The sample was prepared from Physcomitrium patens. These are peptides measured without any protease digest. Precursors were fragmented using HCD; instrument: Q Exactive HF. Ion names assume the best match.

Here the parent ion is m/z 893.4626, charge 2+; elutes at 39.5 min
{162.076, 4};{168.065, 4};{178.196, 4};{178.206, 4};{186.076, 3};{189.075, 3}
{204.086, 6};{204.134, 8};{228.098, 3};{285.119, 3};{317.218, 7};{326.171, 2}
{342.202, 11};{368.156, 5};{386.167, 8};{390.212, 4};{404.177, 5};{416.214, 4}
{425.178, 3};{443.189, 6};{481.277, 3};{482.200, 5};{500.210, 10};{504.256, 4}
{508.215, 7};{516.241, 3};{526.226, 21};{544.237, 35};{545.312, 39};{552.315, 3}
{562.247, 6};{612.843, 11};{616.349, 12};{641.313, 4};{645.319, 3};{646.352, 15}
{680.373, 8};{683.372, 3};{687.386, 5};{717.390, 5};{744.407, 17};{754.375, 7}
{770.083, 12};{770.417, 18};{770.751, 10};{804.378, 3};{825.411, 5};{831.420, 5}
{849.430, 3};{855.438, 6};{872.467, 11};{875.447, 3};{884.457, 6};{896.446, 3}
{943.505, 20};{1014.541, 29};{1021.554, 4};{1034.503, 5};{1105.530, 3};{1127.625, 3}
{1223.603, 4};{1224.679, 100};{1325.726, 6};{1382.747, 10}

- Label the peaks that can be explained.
  204.134 y2
317.218 y3
545.312 y5
616.349 y6
687.386 y7
744.407 y8
872.467 y9
943.505 y10
1014.541 y11
1127.625 y12
1224.679 y13
612.843 y13 2+
1325.726 y14
1382.747 y15
404.177 b5
562.247 b7
855.438 y9-NH3
228.098 b3-H2O
285.119 b4-H2O
386.167 b5-H2O
443.189 b6-H2O
544.237 b7-H2O
754.375 b9-H2O
825.411 b10-H2O
896.446 b11-H2O
1223.603 b15-H2O
884.457 p-H2O 2+
481.277 int(PIAAQ)

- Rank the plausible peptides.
  - GTSGTGTPIAAQGAAPMLGK	very strong

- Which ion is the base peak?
  m/z 1224.679 = y13; the last 13 residues (PIAAQGAAPMLGK), charge 1+.

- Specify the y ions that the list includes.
  y2, y3, y5, y6, y7, y8, y9, y10, y11, y12, y13, y14 and y15.